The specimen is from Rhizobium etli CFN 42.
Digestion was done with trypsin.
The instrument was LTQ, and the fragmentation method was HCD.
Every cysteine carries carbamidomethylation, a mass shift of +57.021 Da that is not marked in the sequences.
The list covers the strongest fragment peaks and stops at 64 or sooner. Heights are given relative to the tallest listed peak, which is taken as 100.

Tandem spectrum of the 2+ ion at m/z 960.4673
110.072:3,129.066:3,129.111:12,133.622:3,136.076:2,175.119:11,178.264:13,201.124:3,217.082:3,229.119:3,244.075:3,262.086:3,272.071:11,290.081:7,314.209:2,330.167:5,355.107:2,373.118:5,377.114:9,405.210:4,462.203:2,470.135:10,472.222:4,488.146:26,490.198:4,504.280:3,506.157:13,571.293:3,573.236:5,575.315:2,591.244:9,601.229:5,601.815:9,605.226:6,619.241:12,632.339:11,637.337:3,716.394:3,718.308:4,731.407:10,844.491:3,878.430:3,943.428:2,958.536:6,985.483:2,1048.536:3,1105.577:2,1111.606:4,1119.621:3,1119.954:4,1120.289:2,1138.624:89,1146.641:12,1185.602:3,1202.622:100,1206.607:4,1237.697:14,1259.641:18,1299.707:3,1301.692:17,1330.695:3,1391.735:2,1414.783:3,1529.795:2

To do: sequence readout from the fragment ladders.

At charge 2+, a precursor m/z of 960.4673 gives a neutral mass of 1918.920 Da.

y series | from C-terminus | start H2O + H+ (19.018):
y1 175.119: +156.101 = R
y3 405.210: +230.091 = a gap consistent with E + T, or M + V
y4 504.280: +99.070 = V
y5 575.315: +71.035 = A
y6 632.339: +57.024 = G
y7 731.407: +99.068 = V
y8 844.491: +113.084 = L/I
y9 958.536: +114.045 = N
y10 1105.577: +147.041 = M(+15.99)
y11 1202.622: +97.045 = P
y12 1301.692: +99.070 = V
y13 1414.783: +113.091 = L/I
y14 1529.795: +115.012 = D
From the final y ion to the whole peptide (MH+): 390.13 = a gap of unknown composition

b fragments, read from the N-terminus, starting with one proton (1.007):
b2 290.081: +289.074 = a gap consistent with C(+57.02) + E
b4 506.157: +216.076 = a gap consistent with D + T, or E + S
b5 619.241: +113.084 = L/I
b6 718.308: +99.067 = V

Between the cleavages of b 290.081 and y 1529.795, by the precursor mass: 101.06 = T

Result: {289.074}TDLVPM[Oxidation]NLVGAV{230.091}R, incomplete where a mass is shown. L stands for leucine or isoleucine, which have the same mass.

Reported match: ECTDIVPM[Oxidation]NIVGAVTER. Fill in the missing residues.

The gap of 289.074 is EC[Carbamidomethyl], calculated 289.073.
The gap of 230.091 is TE, calculated 230.090.
Its calculated mass is 1918.913 Da, and the precursor gives 1918.920.

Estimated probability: 0.99
Matched peaks: 175.12 is y1 | 405.21 is y3 | 504.28 is y4 | 575.32 is y5 | 632.34 is y6 | 731.41 is y7 | 844.49 is y8 | 958.54 is y9 | 1105.58 is y10 | 1202.62 is y11 | 601.82 is y11++ | 1301.69 is y12 | 1414.78 is y13 | 1529.80 is y14 | 290.08 is b2 | 506.16 is b4 | 619.24 is b5 | 718.31 is b6 | 1138.62 is y11-CH4SO | 1185.60 is y11-NH3 | 1237.70 is y12-CH4SO | 272.07 is b2-H2O | 373.12 is b3-H2O | 488.15 is b4-H2O | 601.23 is b5-H2O | 262.09 is a2 | 591.24 is a5 | 129.07 is internal GA | 201.12 is internal VT | 217.08 is internal TD | 229.12 is internal DI | 330.17 is internal TDI | 377.11 is internal CTD | 472.22 is internal PM[Oxidation]NI | 490.20 is internal CTDI | 571.29 is internal PM[Oxidation]NIV